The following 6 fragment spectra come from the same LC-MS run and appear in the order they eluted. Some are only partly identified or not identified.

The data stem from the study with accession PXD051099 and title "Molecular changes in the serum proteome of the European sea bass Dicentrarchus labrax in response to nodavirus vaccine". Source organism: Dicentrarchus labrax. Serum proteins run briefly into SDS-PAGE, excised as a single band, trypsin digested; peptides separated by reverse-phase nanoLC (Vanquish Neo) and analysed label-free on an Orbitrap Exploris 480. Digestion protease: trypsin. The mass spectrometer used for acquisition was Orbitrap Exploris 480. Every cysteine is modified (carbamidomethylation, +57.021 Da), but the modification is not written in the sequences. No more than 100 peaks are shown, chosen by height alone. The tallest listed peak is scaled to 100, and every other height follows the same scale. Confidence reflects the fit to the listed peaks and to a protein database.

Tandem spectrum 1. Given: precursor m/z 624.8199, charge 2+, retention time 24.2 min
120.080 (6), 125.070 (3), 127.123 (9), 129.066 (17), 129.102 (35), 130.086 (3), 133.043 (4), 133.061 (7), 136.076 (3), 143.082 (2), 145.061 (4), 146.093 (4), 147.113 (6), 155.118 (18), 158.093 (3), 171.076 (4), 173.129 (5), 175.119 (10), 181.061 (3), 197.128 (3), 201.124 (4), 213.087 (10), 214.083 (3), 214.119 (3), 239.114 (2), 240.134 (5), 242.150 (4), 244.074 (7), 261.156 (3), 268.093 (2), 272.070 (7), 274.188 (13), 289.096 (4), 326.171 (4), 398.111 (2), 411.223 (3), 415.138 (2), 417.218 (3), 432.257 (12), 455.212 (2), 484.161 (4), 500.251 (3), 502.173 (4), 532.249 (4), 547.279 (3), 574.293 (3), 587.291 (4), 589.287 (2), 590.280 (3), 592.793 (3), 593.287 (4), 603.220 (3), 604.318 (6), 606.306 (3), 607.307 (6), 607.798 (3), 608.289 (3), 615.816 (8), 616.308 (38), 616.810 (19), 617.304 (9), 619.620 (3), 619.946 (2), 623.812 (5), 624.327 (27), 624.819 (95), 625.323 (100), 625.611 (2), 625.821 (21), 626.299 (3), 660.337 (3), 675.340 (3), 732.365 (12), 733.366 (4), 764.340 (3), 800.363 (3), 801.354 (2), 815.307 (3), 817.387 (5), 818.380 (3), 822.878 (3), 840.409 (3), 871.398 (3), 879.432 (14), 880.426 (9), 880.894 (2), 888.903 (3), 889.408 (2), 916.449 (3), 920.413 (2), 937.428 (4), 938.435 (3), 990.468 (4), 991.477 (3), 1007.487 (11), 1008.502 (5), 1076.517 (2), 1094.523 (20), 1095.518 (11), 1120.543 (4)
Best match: (+26.02)-KSQFGQDVSAR
Reliability: 90%
Mods: an acetaldehyde adduct on the N-terminus | Precursor neutral mass: 1247.625 Da
Ions assigned:
625.323 precursor^2 isotope
624.819 precursor^2
616.308 precursor-17^2
625.821 precursor^2 2nd isotope
1094.523 y10
616.810 precursor-17^2 isotope
155.118 b1
879.432 y8
732.365 y7
432.257 y4
1007.487 y9
1095.518 y10 isotope
175.119 y1
127.123 a1
615.816 precursor-18^2
120.080 immonium F
817.387 b7
242.150 b2
733.366 y7 isotope
990.468 y9-17
991.477 y9-17 isotope
675.340 y6
500.251 b4-17
800.363 b7-17
158.093 y1-17
547.279 y5
916.449 b8
574.293 b5
1076.517 y10-18

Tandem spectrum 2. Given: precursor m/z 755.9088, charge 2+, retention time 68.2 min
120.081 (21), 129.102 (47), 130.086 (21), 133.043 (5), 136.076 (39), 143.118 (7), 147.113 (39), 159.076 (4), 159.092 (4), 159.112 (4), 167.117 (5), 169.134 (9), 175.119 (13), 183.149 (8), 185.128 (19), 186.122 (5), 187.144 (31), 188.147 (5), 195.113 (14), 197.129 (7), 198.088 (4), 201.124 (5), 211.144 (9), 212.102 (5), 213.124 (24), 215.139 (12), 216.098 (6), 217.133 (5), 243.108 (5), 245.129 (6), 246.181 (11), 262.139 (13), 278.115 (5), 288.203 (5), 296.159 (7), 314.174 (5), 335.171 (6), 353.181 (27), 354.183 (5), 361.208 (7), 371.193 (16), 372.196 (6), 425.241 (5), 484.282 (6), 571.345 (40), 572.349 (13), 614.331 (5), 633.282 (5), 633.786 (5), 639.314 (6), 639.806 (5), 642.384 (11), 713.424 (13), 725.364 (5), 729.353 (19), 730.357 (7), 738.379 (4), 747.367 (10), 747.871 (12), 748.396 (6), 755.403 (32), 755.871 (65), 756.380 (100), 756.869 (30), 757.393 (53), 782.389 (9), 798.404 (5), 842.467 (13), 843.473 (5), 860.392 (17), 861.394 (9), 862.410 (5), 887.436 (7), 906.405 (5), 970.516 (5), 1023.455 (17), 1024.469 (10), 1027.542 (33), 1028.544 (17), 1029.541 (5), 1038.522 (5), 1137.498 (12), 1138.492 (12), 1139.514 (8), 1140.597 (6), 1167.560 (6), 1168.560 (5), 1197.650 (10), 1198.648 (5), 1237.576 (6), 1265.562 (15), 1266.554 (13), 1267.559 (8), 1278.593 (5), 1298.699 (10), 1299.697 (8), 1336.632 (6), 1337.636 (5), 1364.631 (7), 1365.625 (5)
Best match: (+42.01)-VATGLGQEAAPLVDK
Reliability: 85%
Mods: acetylation on the N-terminus | Precursor neutral mass: 1509.803 Da
Ions assigned:
129.102 y1-18
571.345 y5
147.113 y1
1027.542 y10
353.181 b4-18
213.124 b2
130.086 y1-17
185.128 a2
1028.544 y10 isotope
371.193 b4
195.113 b2-18
713.424 y7
262.139 y2
842.467 y8
572.349 y5 isotope
642.384 y6
1298.699 y13
1197.650 y12
1299.697 y13 isotope
361.208 y3
296.159 b3-18
372.196 b4 isotope
484.282 b5
843.473 y8 isotope
425.241 int. PLVD
354.183 b4-18 isotope
1198.648 y12 isotope
314.174 b3
970.516 y9
798.404 b8
1029.541 y10 2nd isotope

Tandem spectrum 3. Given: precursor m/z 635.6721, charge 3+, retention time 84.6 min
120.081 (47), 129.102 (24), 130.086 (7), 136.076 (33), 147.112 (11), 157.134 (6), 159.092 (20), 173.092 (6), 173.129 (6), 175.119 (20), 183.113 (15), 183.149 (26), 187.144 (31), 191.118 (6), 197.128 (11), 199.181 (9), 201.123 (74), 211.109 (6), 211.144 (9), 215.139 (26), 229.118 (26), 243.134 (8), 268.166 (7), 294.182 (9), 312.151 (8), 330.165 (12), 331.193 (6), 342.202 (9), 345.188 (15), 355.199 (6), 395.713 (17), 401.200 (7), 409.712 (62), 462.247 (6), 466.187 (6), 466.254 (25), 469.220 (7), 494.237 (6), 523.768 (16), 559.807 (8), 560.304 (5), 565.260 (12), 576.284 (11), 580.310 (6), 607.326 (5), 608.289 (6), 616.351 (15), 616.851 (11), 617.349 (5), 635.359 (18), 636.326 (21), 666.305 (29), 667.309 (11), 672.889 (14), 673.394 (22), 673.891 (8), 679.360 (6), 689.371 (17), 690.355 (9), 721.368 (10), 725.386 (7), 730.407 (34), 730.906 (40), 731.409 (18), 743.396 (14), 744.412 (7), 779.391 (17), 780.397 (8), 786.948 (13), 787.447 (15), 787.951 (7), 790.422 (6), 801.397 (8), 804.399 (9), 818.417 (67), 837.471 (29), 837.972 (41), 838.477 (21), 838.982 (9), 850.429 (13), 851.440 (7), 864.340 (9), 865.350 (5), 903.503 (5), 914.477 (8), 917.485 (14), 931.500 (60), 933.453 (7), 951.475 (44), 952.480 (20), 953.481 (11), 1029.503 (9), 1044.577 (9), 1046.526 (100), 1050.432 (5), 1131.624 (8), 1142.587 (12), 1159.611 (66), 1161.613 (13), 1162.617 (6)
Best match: LTASIEQPITALTVCMR with an M+1 precursor
Reliability: 99%
Mods: only the fixed ones | Precursor neutral mass: 1903.994 Da (M+1 peak)
Ions assigned:
951.475 y8
187.144 a2
666.305 y5
215.139 b2
175.119 y1
952.480 y8 isotope
779.391 y6
743.396 b7
850.429 y7
1161.613 y10
565.260 y4
197.128 b2-18
953.481 y8 2nd isotope
667.309 y5 isotope
780.397 y6 isotope
268.166 b3-18
725.386 b7-18
851.440 y7 isotope
355.199 b4-18
1162.617 y10 isotope
466.187 y3

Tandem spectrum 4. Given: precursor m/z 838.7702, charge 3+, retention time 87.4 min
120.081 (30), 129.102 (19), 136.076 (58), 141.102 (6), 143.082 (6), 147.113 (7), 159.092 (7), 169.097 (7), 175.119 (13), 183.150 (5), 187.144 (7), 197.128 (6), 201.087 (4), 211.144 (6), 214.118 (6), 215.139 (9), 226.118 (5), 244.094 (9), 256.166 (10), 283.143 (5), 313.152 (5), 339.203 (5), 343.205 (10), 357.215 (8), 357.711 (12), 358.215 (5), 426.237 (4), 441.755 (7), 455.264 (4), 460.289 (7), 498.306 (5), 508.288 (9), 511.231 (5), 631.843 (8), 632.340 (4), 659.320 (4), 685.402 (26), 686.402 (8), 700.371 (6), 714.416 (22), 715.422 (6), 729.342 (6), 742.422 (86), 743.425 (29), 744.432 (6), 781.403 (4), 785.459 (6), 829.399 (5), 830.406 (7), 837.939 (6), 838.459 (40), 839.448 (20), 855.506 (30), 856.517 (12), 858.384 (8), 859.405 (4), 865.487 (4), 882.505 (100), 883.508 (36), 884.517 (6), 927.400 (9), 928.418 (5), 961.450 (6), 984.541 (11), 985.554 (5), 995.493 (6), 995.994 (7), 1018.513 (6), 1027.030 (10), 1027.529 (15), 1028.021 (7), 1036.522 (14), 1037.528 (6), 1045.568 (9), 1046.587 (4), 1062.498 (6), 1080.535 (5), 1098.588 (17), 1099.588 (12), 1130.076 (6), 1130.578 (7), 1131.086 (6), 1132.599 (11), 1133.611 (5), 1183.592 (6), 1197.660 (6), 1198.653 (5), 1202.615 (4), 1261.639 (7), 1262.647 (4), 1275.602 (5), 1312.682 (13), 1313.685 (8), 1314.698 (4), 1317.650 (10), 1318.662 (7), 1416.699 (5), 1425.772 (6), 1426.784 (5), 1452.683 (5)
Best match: AAITSWW(+15.99)EKIDVNEIGPQALTR
Reliability: 35%
Not ruled out: AAITSW(+15.99)WEKIDVNEIGPQALTR [35%]
Positional isomers that this scan does not fully resolve.
Precursor neutral mass: 2513.289 Da
Ions assigned, assuming the first:
742.422 y7
855.506 y8
743.425 y7 isotope
685.402 y6
1098.588 y10
1027.529 y17-17^2
175.119 y1
1312.682 y12
1099.588 y10 isotope
984.541 y9
1317.650 b11
1027.030 y17-18^2
343.205 y6^2
256.166 b3
686.402 y6 isotope
1313.685 y12 isotope
357.215 b4
830.406 b14^2
460.289 y4
1130.578 y19^2 isotope
159.092 immonium W
1318.662 b11 isotope
143.082 b2
1425.772 y13
1131.086 y19^2 2nd isotope
961.450 b8
1130.076 y19^2
1197.660 y11
744.432 y7 2nd isotope
1426.784 y13 isotope
1198.653 y11 isotope
283.143 int. GPQ
339.203 b4-18
1202.615 b10
426.237 b5-18
1314.698 y12 2nd isotope

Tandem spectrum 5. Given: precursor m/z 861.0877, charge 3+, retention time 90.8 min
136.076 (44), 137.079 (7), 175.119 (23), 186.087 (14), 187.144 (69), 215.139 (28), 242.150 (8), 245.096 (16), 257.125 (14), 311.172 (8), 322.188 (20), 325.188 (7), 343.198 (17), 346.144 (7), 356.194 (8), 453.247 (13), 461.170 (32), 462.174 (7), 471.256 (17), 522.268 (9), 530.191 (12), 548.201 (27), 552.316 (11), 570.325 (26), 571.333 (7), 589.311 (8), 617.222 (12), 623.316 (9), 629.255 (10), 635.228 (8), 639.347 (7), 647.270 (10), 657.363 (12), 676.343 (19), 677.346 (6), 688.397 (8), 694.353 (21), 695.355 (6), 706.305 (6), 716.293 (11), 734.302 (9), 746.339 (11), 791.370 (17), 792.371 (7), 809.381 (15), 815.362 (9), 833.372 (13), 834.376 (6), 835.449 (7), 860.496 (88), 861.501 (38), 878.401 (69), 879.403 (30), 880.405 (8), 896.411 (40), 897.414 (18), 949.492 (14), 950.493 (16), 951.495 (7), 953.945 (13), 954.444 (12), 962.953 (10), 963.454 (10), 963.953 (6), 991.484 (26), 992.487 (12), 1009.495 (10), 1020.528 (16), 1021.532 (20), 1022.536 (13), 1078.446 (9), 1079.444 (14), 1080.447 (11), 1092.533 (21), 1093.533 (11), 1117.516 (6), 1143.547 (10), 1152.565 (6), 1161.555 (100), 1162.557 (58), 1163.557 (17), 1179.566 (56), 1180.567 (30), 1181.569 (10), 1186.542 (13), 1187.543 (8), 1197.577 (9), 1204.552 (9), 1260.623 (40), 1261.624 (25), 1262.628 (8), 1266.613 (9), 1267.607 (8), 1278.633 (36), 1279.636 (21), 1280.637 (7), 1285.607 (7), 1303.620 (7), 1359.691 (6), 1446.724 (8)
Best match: no peptide assigned
Precursor neutral mass: 2580.241 Da

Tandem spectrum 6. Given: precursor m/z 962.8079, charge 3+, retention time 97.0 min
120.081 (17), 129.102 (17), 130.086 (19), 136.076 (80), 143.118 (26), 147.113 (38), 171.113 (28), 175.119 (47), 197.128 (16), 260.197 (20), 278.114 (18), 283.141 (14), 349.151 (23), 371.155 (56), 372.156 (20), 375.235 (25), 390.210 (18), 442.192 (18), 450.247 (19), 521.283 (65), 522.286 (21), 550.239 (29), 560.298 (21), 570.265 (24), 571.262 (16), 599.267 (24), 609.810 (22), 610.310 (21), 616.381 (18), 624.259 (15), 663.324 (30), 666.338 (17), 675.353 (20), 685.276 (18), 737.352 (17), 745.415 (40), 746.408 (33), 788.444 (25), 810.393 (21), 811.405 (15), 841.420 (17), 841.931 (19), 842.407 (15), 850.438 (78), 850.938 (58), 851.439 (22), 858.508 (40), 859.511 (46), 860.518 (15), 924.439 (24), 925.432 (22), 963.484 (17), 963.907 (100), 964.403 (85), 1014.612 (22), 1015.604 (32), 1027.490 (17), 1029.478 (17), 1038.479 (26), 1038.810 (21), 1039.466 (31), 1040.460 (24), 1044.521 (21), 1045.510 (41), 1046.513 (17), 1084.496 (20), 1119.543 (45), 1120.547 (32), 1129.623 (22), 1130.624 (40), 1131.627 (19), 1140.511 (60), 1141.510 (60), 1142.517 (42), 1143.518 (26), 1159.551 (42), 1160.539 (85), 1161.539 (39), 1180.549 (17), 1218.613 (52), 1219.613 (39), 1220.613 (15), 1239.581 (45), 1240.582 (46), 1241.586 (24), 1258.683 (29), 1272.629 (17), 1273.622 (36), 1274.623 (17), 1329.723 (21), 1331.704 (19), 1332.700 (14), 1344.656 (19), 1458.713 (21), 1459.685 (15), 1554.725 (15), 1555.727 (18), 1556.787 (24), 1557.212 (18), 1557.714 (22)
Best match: no confident match
Precursor neutral mass: 2885.402 Da